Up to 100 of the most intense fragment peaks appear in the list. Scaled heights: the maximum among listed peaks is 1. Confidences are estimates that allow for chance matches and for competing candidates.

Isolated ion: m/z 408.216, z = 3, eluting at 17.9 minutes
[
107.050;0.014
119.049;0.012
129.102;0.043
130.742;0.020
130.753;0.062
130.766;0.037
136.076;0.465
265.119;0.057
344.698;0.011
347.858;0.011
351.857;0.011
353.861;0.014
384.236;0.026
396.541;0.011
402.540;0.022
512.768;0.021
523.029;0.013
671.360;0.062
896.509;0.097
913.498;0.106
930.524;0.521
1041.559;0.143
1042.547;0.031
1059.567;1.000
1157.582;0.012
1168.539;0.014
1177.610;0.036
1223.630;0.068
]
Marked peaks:
imm(Y)	136.08
a2	265.12
y5 2+	344.70
y8 3+	353.86
parent-NH3 3+	402.54
b8-NH3 2+	512.77
y5-NH3	671.36
y7-NH3	913.50
y7	930.52
b8	1041.56
y8-NH3	1042.55
y8	1059.57
Possible peptides:
  YENKPRRPY | confident, 99%
Mods: none
Chemical formula: C55H83N17O15
Share of listed intensity explained: 83%
Bond coverage: 4 of 8
Species: Homo sapiens
Precursor neutral mass: 1221.626 Da
Order not fixed by the main ion series: N3-K4, P5-P8

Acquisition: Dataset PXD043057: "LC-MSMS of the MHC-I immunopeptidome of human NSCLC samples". Material from Homo sapiens was analysed. Digestion enzyme: none used. Data acquired on orbitrap.